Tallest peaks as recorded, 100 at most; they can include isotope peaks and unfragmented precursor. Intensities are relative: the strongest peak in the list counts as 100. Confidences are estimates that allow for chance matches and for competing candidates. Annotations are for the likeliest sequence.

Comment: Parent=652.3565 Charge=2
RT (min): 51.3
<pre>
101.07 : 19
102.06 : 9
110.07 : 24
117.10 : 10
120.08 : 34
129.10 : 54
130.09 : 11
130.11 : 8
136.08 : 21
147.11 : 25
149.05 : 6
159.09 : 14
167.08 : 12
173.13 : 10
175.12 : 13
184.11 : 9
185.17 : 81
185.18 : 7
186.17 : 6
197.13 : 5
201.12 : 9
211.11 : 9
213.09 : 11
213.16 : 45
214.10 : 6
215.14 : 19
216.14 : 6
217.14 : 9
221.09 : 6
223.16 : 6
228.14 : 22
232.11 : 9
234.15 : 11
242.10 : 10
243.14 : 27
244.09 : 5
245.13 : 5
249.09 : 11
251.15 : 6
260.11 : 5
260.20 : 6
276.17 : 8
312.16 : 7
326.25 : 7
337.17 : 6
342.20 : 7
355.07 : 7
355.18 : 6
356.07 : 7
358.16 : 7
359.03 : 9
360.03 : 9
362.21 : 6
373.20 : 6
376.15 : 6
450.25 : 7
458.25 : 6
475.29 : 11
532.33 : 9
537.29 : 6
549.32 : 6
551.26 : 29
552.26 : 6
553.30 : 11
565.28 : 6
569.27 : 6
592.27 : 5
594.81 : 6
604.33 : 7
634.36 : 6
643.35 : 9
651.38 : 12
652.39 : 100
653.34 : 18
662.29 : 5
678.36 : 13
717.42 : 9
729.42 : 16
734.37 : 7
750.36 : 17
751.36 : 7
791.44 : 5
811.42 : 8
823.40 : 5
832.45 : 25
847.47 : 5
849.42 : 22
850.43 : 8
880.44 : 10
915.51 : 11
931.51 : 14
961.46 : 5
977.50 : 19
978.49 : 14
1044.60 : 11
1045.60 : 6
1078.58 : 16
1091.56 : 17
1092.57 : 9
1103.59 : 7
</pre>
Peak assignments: 147.11 (y1), 234.15 (y2), 362.21 (y3), 475.29 (y4), 604.33 (y5), 717.42 (y6), 832.45 (y7), 931.51 (y8), 1044.60 (y9), 260.11 (b2), 373.20 (b3), 129.10 (y1-H2O), 130.09 (y1-NH3), 216.14 (y2-H2O), 242.10 (b2-H2O), 355.18 (b3-H2O), 569.27 (b5-H2O), 811.42 (b7-H2O), 101.07 (a1), 232.11 (a2), 643.35 (precursor-H2O 2+), 102.06 (immonium E), 130.11 (y1-H2O 13C), 1045.60 (y9 13C)
Ranking:
1. QMIVDLEIQSK 0.99
Modifications: none; Theoretical neutral mass: 1302.6853 Da; Intensity explained: 23%; Bond coverage: 9 of 10; Species: Saccharomyces cerevisiae; Order not fixed by the main ion series: Q1-M2

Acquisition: Species: Saccharomyces cerevisiae. Conditions of this sample: material: mitochondria; genotype: fmp40 deletion; method: Orbitrap Exploris 480, DDA positive mode. Protein cleavage by trypsin. MS2 fragmentation method: HCD.